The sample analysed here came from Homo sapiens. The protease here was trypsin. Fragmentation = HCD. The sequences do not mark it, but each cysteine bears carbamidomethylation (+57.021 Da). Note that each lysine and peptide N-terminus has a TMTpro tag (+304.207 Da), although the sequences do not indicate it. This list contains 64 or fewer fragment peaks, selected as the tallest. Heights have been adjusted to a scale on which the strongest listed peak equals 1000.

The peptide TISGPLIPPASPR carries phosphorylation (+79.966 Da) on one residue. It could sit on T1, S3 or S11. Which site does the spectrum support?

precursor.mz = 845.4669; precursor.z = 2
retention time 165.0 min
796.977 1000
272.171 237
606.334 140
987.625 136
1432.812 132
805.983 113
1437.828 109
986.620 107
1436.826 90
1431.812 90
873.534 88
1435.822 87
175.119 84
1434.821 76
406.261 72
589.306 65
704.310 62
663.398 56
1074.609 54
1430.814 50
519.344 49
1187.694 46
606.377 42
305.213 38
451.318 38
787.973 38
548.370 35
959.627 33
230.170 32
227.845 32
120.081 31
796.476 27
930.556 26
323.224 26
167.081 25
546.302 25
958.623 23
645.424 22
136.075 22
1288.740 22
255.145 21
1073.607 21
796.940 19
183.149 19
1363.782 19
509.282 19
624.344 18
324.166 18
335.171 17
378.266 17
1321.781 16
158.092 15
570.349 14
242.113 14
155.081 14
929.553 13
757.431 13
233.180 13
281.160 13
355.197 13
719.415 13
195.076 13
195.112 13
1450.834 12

It is on S11, making the peptide TISGPLIPPAS(+79.97)PR. The evidence from y6 at 704.310, b6 at 873.534 and b7 at 986.620 fits S11 and not S3. The evidence from b1 at 406.261, b6 at 873.534 and b7 at 986.620 fits S11 and not T1.

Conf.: firm, 99%
Peak annotations: y1-17 158.092, y1 175.119, int(SGP) 242.113, y2-17 255.145, y2 272.171, intact tag 305.213, int(ISGP) 355.197, a1 378.266, b1 406.261, y5-98 509.282, b2 519.344, y6-98 606.334, b3 606.377, b4 663.398, y6 704.310, y7-98 719.415, precursor-98^2 796.476, b6 873.534, y9-98 929.553, a7 958.623, b7 986.620, y11-98 1073.607